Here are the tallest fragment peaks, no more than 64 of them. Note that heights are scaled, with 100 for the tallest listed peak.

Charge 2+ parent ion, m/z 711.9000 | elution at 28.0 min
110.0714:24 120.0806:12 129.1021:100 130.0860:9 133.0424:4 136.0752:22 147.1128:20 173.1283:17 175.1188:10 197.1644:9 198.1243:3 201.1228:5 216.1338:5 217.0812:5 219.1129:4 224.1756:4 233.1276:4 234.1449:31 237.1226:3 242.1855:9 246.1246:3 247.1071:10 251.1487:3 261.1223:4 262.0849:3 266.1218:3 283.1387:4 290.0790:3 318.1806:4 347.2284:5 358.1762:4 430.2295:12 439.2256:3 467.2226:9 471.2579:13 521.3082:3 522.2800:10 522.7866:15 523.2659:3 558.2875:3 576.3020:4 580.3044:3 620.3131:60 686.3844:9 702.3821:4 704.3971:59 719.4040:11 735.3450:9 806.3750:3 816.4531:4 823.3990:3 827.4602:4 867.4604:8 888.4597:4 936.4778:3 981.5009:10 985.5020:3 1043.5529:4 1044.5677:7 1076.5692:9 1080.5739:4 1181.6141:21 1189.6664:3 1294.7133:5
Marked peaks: y1 at 147.11 | y2 at 234.14 | y3 at 347.23 | y6 at 704.40 | y7 at 867.46 | y8 at 981.50 | y9 at 1080.57 | y10 at 1181.61 | y11 at 1294.71 | b2 at 242.19 | b6 at 719.40 | b7 at 816.45 | b9 at 1076.57 | b10 at 1189.67 | y1-H2O at 129.10 | y1-NH3 at 130.09 | y2-H2O at 216.13 | y6-H2O at 686.38 | b2-H2O at 224.18 | b6-NH3 at 702.38 | int. YPP at 358.18 | int. PPYI at 471.26 | int. PPYIS at 558.29 | immonium Y at 136.08
Matches:
1. KITVNYPPYISK | 0.90
Calculated mass: 1421.7919 Da
Mass error: -4.5 ppm
Share of listed intensity explained: 55%
Species: Homo sapiens
Order taken from the database: P8-Y9

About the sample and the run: Taxon: Homo sapiens. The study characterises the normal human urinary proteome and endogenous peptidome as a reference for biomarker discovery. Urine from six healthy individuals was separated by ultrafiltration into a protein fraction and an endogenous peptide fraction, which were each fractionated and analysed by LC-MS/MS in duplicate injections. Conditions of this sample: material: urine; clinical group: healthy; extract: protein fraction (ultrafiltration retentate, digested); fraction: fraction 6; method: LC-MS/MS, Q Exactive. Fragmentation method: HCD.